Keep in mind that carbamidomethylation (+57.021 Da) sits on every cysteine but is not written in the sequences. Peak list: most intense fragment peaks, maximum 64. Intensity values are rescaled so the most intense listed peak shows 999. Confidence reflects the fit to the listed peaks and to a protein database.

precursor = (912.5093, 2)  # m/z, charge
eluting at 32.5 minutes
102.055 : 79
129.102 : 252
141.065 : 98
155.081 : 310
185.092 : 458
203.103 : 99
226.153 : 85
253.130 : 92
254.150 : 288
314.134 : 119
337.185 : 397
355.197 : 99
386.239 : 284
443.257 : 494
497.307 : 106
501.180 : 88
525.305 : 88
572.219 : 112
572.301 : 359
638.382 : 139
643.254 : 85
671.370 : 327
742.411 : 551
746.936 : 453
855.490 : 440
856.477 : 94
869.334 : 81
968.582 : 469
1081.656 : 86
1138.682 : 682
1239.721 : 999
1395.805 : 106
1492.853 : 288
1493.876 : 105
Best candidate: TTEPGVTGLLLAVEGPAAK
Estimated probability: 99%
PTMs: none
Formula: C81H138N20O27
Theoretical neutral mass: 1823.0040 Da
Share of listed intensity explained: 82%
Backbone bonds with an ion: 13 of 18
Source protein: Protein RRP5 homolog (PDCD11, Q14690)
Location: 982-1000
Peak annotations:
386.24 y_4
443.26 y_5
572.30 y_6
671.37 y_7
742.41 y_8
855.49 y_9
968.58 y_10
1081.66 y_11
1138.68 y_12
1239.72 y_13
1395.81 y_15
1492.85 y_16
746.94 y_16 2+
203.10 b_2
129.10 y_1-H2O
185.09 b_2-H2O
314.13 b_3-H2O
155.08 int(PG)
254.15 int(PGV)
355.20 int(PGVT)
102.06 immonium E

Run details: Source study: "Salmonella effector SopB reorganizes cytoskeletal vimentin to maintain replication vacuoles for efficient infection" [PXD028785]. Sample species: Homo sapiens. Sample conditions: material: cell lysate; extract: anti-vimentin immunoprecipitation. Peptides were produced with trypsin as the protease. Fragment spectra were generated by HCD and measured on Q Exactive HF.